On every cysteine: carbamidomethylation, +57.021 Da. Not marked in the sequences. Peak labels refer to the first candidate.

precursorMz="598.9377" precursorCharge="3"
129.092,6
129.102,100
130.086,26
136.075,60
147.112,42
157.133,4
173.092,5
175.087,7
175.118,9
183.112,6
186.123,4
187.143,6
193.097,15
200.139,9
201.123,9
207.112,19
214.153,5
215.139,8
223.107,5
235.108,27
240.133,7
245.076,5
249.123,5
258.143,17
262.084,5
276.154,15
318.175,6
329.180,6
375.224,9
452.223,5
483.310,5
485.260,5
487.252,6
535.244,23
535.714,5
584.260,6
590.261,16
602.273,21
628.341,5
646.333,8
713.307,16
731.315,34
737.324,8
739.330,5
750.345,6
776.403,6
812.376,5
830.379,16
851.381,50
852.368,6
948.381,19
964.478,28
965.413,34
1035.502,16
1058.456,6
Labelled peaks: 147.112 is y1; 276.154 is y2; 375.224 is y3; 535.244 is y4; 737.324 is y5; 851.381 is y6; 965.413 is y7; 200.139 is b2; 329.180 is b3; 487.252 is b5; 602.273 is b6; 731.315 is b7; 830.379 is b8; 1058.456 is b10; 129.102 is y1-H2O; 130.086 is y1-NH3; 258.143 is y2-H2O; 948.381 is y7-NH3; 183.112 is b2-NH3; 584.260 is b6-H2O; 713.307 is b7-H2O; 812.376 is b8-H2O; 245.076 is DE internal
Proposed peptides:
1) AKESADEVNNW[Oxidation]CVEK (confidence 0.90)
Molecular formula: C74H115N21O29S
Error: +1.2 ppm
Backbone bonds with an ion: 12 of 14
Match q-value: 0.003
Precursor neutral mass: 1793.791 Da
Order taken from the database: A1-K2, S4-A5

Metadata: Sample from Nasonia vitripennis. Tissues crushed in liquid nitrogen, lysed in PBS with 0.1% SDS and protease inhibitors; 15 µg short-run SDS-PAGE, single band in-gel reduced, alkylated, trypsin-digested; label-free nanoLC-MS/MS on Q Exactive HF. Proteins were cut into peptides with trypsin. Measured on Q Exactive HF.